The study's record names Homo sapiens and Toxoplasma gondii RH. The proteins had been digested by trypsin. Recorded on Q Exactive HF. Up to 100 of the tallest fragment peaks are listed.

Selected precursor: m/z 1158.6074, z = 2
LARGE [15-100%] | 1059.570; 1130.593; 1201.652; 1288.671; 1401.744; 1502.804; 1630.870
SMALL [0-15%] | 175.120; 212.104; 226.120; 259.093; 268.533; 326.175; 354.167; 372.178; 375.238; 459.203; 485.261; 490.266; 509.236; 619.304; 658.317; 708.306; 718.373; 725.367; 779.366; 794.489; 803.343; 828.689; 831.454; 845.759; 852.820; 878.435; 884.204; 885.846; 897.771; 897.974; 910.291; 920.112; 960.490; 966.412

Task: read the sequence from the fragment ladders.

The precursor m/z of 1158.6074 at charge 2+ translates to a neutral mass of 2315.200 Da.

Beginning at water plus a proton (19.018), read the y ions from the C-terminus:
y1 175.120: +156.102 = R
y3 375.238: +200.118 = possibly L/I + S, or T + V (order not shown)
y4 490.266: +115.028 = D
y5 619.304: +129.038 = E
y6 718.373: +99.069 = V
y7 831.454: +113.081 = L/I
y8 960.490: +129.036 = E
y9 1059.570: +99.080 = V
y10 1130.593: +71.023 = A
y12 1288.671: +158.078 = possibly A + S, or G + T (order not shown)
y13 1401.744: +113.073 = L/I
y14 1502.804: +101.060 = T
y? 1630.870: +128.066 = possibly Q, or A + G (order not shown)
From the last y ion up to MH+: 685.34 = a stretch that the mass alone does not identify

From the N-terminus, the b series, with one proton (1.007) as its origin:
b2 259.093: +258.086 = a gap consistent with E + E
b3 372.178: +113.085 = L/I
b4 485.261: +113.083 = L/I

b 485.261 plus y 1630.870 differs from the neutral mass plus two protons by 201.08 = possibly N + S (order not shown)

The steps fix [258.086 Da]LL[201.08 Da][128.066 Da]TL[158.078 Da]AVELVED[200.118 Da]R, where a mass stands for residues that they leave open. Leu and Ile weigh the same, so both are written L.

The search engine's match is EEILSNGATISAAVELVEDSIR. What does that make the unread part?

258.086 = EE (calculated 258.085)
201.08 = SN (calculated 201.075)
128.066 = GA (calculated 128.059)
158.078 = SA (calculated 158.069)
200.118 = SI (calculated 200.116)
Whole peptide: calculated 2315.186 Da, measured 2315.200.

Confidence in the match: 99%
Explained peaks: 1288.671: y(12) | 1502.804: y(14) | 1630.870: y(16) | 1401.744: y(13) | 1130.593: y(10) | 1059.570: y(9) | 1201.652: y(11) | 960.490: y(8) | 831.454: y(7) | 619.304: y(5) | 718.373: y(6) | 375.238: y(3) | 372.178: b(3) | 259.093: b(2) | 490.266: y(4) | 485.261: b(4) | 354.167: b(3)-H2O | 175.120: y(1)